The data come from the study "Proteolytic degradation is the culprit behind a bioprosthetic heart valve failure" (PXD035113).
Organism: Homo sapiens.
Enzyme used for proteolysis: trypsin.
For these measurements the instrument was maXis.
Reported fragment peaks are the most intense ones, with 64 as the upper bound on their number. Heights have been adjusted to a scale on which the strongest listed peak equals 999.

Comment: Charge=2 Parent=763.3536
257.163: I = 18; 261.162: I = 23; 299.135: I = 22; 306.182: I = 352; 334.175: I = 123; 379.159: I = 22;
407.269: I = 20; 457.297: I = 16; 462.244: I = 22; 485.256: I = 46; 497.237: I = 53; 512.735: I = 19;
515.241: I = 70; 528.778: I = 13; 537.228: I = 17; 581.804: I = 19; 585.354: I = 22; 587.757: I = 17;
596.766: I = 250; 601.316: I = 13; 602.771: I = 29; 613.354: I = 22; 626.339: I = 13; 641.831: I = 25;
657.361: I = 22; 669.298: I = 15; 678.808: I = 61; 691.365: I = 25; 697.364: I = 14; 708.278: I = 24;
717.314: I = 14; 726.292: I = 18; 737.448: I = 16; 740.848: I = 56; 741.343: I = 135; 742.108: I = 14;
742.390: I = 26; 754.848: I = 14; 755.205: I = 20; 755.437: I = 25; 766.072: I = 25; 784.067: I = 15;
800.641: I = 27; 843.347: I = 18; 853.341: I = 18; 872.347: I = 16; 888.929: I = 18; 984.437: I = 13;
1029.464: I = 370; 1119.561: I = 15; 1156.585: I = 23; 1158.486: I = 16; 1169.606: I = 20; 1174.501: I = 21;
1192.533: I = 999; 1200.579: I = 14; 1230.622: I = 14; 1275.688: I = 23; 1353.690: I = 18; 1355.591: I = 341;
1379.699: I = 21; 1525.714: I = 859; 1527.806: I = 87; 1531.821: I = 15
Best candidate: (cam)-LYYGDDEKYFR
Match probability: 75%
Close rivals: -
Measured neutral mass: 1524.693 Da
Assignments: 485.256 [y3]; 613.354 [y4]; 742.390 [y5]; 1029.464 [y8]; 515.241 [y8(2+)]; 1192.533 [y9]; 596.766 [y9(2+)]; 1355.591 [y10]; 334.175 [b2]; 497.237 [b3]; 669.298 [b5]; 602.771 [b9(2+)]; 1174.501 [y9-18]; 587.757 [y9-18(2+)]; 306.182 [a2]; 754.848 [parent-17(2+)]